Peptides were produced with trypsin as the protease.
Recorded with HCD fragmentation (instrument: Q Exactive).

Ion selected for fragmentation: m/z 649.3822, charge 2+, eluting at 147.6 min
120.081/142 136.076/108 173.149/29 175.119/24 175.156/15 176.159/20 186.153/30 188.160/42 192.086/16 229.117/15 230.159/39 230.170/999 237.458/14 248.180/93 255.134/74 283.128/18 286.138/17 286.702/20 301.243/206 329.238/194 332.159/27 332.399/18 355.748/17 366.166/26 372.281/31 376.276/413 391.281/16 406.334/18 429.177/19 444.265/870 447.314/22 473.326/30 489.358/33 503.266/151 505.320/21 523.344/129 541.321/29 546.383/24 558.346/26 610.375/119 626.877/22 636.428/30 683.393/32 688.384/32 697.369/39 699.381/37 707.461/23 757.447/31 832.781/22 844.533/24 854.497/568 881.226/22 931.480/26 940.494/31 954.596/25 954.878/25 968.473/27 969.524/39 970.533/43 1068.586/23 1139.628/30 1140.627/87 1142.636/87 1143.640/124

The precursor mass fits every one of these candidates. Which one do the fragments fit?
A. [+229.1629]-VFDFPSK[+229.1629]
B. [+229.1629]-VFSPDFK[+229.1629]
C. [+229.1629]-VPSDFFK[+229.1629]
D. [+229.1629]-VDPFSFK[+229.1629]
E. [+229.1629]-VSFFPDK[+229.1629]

Option D: [+229.1629]-VDPFSFK[+229.1629].

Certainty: confident, 99%
What each peak is: 376.28 (y1), 523.34 (y2), 610.38 (y3), 757.45 (y4), 854.50 (y5), 969.52 (y6), 329.24 (b1), 444.27 (b2), 541.32 (b3), 688.38 (b4), 301.24 (a1), 332.16 (int(PFS)), 120.08 (Imm-F), 230.17 (intact tag), 970.53 (y6 M+1)